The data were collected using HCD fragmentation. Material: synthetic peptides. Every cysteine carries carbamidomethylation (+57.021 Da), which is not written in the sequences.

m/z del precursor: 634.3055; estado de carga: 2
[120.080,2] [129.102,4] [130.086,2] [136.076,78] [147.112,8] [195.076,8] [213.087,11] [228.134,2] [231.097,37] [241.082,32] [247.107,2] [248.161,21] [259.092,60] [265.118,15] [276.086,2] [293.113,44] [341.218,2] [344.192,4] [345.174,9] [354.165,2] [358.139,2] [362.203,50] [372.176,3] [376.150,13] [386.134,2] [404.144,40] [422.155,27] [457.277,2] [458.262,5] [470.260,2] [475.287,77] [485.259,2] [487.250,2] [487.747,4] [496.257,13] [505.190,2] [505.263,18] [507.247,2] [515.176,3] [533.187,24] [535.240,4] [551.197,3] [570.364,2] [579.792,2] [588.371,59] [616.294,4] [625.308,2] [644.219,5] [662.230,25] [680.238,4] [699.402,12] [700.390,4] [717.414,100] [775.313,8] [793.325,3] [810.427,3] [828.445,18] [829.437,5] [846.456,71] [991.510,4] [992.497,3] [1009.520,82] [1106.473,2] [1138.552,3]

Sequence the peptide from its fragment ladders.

For precursor m/z 634.3055 and charge 2+: neutral mass 1266.596 Da.

Reading from the C-terminal end, the y series starts at water plus a proton (19.018):
y1 147.112: +128.094 = K
y2 248.161: +101.049 = T
y3 362.203: +114.042 = N
y4 475.287: +113.084 = L/I
y5 588.371: +113.084 = L/I
y6 717.414: +129.043 = E
y7 846.456: +129.042 = E
y8 1009.520: +163.064 = Y
y9 1138.552: +129.032 = E
Step from the last y ion to MH+: 129.05 = E

Reading from the N-terminal end, the b series starts at a proton (1.007):
b2 259.092: +258.085 = perhaps E + E
b3 422.155: +163.063 = Y
b4 551.197: +129.042 = E
b5 680.238: +129.041 = E
b6 793.325: +113.087 = L/I

Peptide matched to the spectrum: EEYEEILNTK, computed mass 1266.598 Da. Telling L from I takes more than these masses.

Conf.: confident
Identified fragments: y1 147.112 | y2 248.161 | y3 362.203 | y4 475.287 | y5 588.371 | y6 717.414 | y7 846.456 | y8 1009.520 | y8^2 505.263 | y9 1138.552 | b2 259.092 | b3 422.155 | b4 551.197 | b5 680.238 | b6 793.325 | y1-H2O 129.102 | y1-NH3 130.086 | y3-H2O 344.192 | y3-NH3 345.174 | y4-H2O 457.277 | y4-NH3 458.262 | y5-H2O 570.364 | y6-H2O 699.402 | y6-NH3 700.390 | y7-H2O 828.445 | y7-NH3 829.437 | y8-H2O 991.510 | y8-NH3 992.497 | y8-H2O^2 496.257 | b2-H2O 241.082 | b3-H2O 404.144 | b4-H2O 533.187 | b5-H2O 662.230 | b6-H2O 775.313 | a2 231.097 | int. LN 228.134 | int. EY-CO 265.118 | int. EY 293.113 | int. ILN 341.218 | int. EEI-H2O 354.165 | int. EEI 372.176 | int. EILN 470.260 | int. EEIL 485.259 | int. YEEI 535.240 | Imm-Y 136.076